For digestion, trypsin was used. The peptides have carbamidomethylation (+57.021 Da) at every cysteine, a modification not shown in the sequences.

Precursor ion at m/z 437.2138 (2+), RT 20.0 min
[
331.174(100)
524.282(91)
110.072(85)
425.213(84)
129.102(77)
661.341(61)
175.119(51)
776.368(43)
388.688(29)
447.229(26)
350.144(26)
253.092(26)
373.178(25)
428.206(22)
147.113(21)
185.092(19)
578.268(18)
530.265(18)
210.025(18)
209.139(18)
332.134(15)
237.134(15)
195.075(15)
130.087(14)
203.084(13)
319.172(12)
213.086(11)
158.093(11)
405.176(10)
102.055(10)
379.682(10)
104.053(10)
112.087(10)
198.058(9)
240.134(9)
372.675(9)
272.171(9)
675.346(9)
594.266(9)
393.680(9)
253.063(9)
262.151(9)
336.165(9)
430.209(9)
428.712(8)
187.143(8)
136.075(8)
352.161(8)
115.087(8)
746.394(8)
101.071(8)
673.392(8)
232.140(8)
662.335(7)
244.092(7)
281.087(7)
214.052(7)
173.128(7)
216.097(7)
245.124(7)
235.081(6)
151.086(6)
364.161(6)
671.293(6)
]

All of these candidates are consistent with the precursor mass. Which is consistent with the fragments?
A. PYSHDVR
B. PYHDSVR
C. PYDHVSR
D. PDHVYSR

D, namely PDHVYSR.

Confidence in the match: confident, 99%
Assignments: imm H 110.072, imm R-17 112.087, imm Y 136.075, y1-17 158.093, y1 175.119, a2 185.092, b2-18 195.075, internal HV-28 209.139, b2 213.086, internal HV 237.134, y2-17 245.124, internal DH 253.092, y2 262.151, y5^2 331.174, b3-18 332.134, b3 350.144, internal DHV 352.161, y6-18^2 379.682, y6^2 388.688, y3 425.213, precursor-18^2 428.206, y4 524.282, b5-18 594.266, y5 661.341, y6 776.368